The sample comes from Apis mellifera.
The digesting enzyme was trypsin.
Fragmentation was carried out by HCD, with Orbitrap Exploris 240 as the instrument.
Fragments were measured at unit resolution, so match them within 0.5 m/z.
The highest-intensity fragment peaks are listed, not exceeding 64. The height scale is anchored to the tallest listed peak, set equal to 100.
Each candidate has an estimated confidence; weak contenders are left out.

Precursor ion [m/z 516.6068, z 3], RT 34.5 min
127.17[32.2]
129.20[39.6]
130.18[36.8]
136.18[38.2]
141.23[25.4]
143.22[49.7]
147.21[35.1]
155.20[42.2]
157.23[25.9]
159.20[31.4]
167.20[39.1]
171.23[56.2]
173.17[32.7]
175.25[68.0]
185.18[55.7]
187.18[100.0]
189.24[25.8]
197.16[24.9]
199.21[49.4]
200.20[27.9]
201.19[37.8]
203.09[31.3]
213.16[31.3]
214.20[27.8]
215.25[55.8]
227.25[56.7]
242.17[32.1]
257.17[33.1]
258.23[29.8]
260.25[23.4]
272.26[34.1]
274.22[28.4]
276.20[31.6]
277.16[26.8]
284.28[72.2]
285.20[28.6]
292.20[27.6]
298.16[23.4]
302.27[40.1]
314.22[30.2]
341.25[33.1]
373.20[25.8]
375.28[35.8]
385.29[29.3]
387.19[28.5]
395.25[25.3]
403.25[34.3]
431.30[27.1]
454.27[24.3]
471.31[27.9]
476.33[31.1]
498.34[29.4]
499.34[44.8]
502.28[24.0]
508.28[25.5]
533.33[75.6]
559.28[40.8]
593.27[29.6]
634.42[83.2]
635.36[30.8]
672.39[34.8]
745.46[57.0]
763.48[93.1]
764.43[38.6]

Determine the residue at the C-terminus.
Arginine (R).

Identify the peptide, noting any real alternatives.
GPEFQIIETGTTVR (99%)

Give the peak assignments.
127.17 = a2, 155.20 = b2, 157.23 = y1-H2O, 175.25 = y1, 274.22 = y2, 284.28 = b3, 375.28 = y3, 431.30 = b4, 476.33 = y4, 508.28 = b9++, 533.33 = y5, 559.28 = b5 or y10++, 634.42 = y6, 635.36 = y6 iso1, 672.39 = b6, 763.48 = y7, 764.43 = y7 iso1

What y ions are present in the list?
y1, y2, y3, y4, y5, y6 and y7.

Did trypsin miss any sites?
None were missed.

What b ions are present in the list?
b2, b3, b4, b6 and b9.